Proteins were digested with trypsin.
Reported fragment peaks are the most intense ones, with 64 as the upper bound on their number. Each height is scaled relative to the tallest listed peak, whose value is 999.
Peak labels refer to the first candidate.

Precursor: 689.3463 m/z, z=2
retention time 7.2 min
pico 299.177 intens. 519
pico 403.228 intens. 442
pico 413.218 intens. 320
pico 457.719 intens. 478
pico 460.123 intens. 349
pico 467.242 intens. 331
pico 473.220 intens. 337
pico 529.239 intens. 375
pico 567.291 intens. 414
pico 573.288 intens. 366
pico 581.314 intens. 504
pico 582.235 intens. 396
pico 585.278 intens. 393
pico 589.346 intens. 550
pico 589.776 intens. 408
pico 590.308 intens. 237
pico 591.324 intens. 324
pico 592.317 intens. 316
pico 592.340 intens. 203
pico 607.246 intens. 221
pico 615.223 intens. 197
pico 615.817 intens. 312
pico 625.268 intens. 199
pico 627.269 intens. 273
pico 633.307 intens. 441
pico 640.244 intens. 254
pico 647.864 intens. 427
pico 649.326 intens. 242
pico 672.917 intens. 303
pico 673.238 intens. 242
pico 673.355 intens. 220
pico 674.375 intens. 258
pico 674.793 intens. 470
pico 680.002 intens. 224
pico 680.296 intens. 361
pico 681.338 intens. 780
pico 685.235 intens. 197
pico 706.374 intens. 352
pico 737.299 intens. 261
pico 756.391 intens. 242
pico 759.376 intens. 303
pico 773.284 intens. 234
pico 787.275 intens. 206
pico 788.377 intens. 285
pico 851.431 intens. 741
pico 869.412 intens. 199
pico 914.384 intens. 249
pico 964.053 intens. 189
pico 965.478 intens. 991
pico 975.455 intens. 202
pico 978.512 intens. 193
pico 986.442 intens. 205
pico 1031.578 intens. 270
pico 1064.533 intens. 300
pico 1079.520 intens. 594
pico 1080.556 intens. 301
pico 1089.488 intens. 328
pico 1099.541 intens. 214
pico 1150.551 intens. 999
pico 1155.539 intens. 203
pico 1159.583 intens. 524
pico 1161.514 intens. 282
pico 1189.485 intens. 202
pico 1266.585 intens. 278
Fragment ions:
* 1150.551 = y10
* 965.478 = y8
* 851.431 = y7
* 1079.520 = y9
* 299.177 = b3
* 573.288 = y5-NH3
* 413.218 = b4
* 788.377 = b7
Top hit: INANNNFSNEIK, 90%
Theoretical neutral mass: 1376.6684 Da
Matched intensity: 22%
Cleavages seen: 5 of 11
Protein's organism: Plasmodium berghei
Observed mass: 1376.678 Da